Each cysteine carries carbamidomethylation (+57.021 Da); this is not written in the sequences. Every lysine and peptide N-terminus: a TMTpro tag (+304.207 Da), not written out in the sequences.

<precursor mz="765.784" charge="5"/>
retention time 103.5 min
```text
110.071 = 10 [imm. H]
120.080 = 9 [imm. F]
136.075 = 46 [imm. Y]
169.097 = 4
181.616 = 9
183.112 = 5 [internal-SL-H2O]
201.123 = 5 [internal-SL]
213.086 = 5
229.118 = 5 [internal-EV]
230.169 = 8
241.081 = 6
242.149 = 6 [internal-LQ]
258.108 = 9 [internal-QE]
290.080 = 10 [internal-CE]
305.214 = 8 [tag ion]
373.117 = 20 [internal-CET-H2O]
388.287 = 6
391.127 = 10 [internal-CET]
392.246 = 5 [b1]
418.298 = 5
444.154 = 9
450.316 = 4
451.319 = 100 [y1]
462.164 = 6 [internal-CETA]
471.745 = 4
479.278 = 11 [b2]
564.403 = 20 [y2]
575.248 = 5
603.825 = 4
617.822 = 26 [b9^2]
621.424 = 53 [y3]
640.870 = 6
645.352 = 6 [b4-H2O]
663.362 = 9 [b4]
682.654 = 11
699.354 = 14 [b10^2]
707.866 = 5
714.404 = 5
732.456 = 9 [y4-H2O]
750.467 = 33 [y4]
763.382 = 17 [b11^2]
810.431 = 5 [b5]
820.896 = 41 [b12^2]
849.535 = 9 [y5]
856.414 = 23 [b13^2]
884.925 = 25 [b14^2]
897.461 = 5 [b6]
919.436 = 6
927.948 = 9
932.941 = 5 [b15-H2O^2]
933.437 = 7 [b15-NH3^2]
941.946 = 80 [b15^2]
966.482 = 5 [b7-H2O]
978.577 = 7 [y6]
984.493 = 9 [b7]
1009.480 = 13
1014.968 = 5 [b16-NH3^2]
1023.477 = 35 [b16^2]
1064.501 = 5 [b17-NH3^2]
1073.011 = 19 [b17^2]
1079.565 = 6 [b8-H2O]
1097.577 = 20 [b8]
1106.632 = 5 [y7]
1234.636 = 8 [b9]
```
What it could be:
1. SSPSFSSLHYQDAGNYVCETALQEVEGLK 99%
Molecular formula: C155[13C]14H260N38[15N]4O56S
Explained intensity: 86%
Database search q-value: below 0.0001
Observed mass: 3823.884 Da

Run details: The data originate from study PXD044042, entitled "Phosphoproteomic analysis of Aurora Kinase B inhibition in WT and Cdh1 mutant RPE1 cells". The specimen is from Homo sapiens. Sample details: strain: RPE1; material: cells; tmt mix: wild type and Cdh1 mutant, barasertib and untreated. Digestion was done with trypsin. Instrument: Orbitrap Eclipse (fragmentation by HCD).